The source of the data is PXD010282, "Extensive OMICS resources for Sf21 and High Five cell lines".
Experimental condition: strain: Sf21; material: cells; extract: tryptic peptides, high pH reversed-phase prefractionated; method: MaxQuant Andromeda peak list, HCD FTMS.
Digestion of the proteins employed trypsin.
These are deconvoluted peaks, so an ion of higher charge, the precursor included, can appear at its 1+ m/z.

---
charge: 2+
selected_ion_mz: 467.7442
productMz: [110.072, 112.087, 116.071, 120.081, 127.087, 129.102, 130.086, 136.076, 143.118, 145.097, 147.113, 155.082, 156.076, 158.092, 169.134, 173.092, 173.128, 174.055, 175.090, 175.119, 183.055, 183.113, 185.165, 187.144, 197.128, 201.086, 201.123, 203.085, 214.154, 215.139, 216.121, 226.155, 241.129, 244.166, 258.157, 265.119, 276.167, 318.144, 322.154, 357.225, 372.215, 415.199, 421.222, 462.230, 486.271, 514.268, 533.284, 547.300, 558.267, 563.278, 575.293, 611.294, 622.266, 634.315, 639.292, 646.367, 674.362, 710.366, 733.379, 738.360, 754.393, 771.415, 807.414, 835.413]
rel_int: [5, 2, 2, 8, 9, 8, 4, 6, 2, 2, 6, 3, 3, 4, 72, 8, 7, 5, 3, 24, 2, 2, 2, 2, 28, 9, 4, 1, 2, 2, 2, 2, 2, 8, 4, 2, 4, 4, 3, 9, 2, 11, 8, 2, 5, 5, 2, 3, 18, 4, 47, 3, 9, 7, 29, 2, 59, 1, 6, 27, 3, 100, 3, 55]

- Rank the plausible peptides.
  VPVW[Dioxidation]VM[Oxidation]R, 90%

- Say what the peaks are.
  175.12: y1, 322.15: y2, 421.22: y3, 639.29: y4, 738.36: y5, 835.41: y6, 197.13: b2, 514.27: b4, 158.09: y1-17, 258.16: y2-64, 357.23: y3-64, 575.29: y4-64, 622.27: y4-17, 674.36: y5-64, 771.42: y6-64, 169.13: a2, 486.27: a4, 415.20: internal-PVW[Dioxidation], 112.09: Imm-R-17

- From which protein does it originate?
  Uroporphyrinogen decarboxylase (LOC118263767, A0A9R0F5V1, Spodoptera frugiperda), residues 80 to 86; number of other genes with the same peptide: 2.

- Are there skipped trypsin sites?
  The peptide contains none.

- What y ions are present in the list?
  y1, y2, y3, y4, y5 and y6.

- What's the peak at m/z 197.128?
  m/z 197.128 is b2: the first 2 residues (VP), charge 1+.